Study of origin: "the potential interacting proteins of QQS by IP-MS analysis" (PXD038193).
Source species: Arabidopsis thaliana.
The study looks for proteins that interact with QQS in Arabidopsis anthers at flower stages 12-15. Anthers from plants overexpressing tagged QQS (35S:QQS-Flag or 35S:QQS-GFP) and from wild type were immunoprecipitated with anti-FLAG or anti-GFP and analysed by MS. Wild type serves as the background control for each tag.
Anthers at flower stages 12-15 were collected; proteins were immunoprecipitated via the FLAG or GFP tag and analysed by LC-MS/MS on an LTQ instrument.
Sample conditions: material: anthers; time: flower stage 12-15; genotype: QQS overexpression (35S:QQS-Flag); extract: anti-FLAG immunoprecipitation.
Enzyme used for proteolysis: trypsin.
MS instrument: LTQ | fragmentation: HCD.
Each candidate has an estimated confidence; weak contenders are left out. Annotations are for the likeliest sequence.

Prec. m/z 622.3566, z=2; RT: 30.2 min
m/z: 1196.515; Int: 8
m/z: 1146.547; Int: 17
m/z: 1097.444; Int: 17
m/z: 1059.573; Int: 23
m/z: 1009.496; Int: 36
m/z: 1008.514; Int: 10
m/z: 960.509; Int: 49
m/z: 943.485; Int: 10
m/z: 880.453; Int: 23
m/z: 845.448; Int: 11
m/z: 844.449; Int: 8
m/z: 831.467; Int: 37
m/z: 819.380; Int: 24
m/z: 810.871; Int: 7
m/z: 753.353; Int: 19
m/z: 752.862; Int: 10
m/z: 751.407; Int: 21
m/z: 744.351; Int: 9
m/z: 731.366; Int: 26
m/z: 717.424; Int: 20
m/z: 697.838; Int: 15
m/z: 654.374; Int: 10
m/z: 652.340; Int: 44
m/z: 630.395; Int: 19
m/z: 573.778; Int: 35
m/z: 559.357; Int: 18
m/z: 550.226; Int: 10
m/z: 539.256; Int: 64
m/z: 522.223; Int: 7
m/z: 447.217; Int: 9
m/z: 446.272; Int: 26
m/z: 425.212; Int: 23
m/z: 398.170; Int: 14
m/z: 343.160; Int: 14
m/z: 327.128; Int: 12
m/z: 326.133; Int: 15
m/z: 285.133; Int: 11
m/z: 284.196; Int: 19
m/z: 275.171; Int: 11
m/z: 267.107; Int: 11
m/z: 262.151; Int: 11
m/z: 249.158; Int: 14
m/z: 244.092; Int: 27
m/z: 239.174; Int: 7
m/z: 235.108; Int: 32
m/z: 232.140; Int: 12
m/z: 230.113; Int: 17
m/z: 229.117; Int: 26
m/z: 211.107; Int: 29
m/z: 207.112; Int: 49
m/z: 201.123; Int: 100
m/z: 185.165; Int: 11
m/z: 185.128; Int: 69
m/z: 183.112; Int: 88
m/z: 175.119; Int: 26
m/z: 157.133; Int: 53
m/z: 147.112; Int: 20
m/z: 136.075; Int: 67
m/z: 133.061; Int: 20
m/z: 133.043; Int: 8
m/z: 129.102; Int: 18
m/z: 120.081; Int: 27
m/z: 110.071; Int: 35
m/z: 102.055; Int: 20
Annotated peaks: {"E immonium": 102.055, "a2": 157.133, "y1": 175.119, "b2": 185.128, "y2": 232.140, "b3": 284.196, "internal-VEN": 343.160, "y4": 446.272, "y5": 559.357, "y6": 630.395, "y7": 717.424, "y8": 831.467, "y9-17": 943.485, "y9": 960.509, "y10": 1059.573}
Leading candidate: ALVENSAITLGR - 99%
Modifications: none
Chemical formula: C53H94N16O18
Calculated monoisotopic mass: 1242.6932 Da
Share of listed intensity explained: 27%
Backbone bonds with an ion: 9 of 11
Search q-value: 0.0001
Residues whose order the peaks leave open: A1-L2, T9-L10
Likely also present: EVDQTFHEEVINYSR (3+), giving b2 229.117, y2 262.151, y3 425.212, y4 539.256, y5 652.340, y6 751.407, y7 880.453, y8 1009.496, y9 1146.547